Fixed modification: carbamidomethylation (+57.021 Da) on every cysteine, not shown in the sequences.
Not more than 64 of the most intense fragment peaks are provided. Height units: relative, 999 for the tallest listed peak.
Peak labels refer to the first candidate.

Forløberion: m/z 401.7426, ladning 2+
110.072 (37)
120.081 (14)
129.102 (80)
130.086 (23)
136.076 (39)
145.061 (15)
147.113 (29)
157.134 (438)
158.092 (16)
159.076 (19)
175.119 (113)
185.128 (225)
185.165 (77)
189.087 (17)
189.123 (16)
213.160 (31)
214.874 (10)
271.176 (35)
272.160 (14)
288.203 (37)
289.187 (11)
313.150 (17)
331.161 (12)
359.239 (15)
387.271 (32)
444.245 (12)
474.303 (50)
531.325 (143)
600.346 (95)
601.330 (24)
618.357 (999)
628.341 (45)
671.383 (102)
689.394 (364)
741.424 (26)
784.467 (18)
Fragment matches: int. SG at 145.061, a2 at 157.134, y1-17 at 158.092, int. AS at 159.076, y1 at 175.119, b2 at 185.128, int. VL-28 at 185.165, int. VL at 213.160, y2-17 at 271.176, b3 at 272.160, y2 at 288.203, int. SGSV at 331.161, y3 at 387.271, y4 at 474.303, y5 at 531.325, y6-18 at 600.346, y6-17 at 601.330, y6 at 618.357, y7-18 at 671.383, y7 at 689.394
Assignment: LASGSVLR - 99%
Formula: C34H63N11O11
Error: -0.3 ppm
Cleavages seen: 7 of 7
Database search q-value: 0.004
From protein: Protein deacetylase HDAC6 (HDAC6, Q9UBN7)
Organism: Homo sapiens
Precursor neutral mass: 801.471 Da

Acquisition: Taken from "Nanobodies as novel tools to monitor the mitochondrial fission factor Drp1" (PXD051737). Taxonomy: Homo sapiens. Recorded for this sample: strain: U2OS; material: cell lysate pull-down (bound fraction); extract: nanotrap immunoprecipitation. Digested with trypsin. Instrument for these spectra: Q Exactive HF. Processing: isotope clusters collapsed and converted to charge 1; other peaks left as measured.